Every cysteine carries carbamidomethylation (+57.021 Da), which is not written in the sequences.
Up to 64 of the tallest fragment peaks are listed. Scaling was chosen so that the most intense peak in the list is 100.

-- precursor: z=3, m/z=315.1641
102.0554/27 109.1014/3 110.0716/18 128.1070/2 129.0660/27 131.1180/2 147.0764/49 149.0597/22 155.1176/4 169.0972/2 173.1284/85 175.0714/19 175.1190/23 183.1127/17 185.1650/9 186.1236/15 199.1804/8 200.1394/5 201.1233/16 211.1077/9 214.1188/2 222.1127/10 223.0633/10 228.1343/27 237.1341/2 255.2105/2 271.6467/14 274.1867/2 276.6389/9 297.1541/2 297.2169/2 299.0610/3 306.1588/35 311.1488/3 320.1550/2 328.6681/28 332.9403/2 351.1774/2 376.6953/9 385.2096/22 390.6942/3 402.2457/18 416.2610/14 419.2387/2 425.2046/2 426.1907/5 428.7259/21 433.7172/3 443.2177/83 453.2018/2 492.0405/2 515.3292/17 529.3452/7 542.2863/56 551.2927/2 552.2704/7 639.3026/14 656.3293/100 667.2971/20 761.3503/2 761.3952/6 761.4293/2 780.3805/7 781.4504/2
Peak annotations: 175.1190 (y1 +R), 306.1588 (y2 +M), 443.2177 (y3 +H), 222.1127 (y3^2+), 542.2863 (y4 +V), 271.6467 (y4^2+), 656.3293 (y5 +N), 328.6681 (y5^2+), 385.2096 (y6^2+ +L), 428.7259 (y7^2+ +S), 175.0714 (b2 +SS), 425.2046 (y3-H2O), 426.1907 (y3-NH3), 639.3026 (y5-NH3), 320.1550 (y5-NH3^2+), 376.6953 (y6-NH3^2+), 147.0764 (a2), 173.1284 (int. SL-CO), 183.1127 (int. SL-H2O), 186.1236 (int. NV-CO), 200.1394 (int. LN-CO), 201.1233 (int. SL), 214.1188 (int. NV), 228.1343 (int. LN), 237.1341 (int. VH), 351.1774 (int. NVH), 110.0716 (Imm-H)
Putative peptide: SSLNVHMR (prob. 99%)
Chemical formula: C38H66N14O12S
Calculated mass: 942.4705 Da
Intensity explained: 72%
Bond coverage: 7 of 7
Precursor neutral mass: 942.470 Da

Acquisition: The biological material was derived from Homo sapiens. Recorded for this sample: strain: U2OS; material: cells; extract: SUMO-modified peptides enriched; method: Q Exactive HF, fractionated; fraction: fraction 4. For digestion, trypsin was used. Dissociation method: HCD.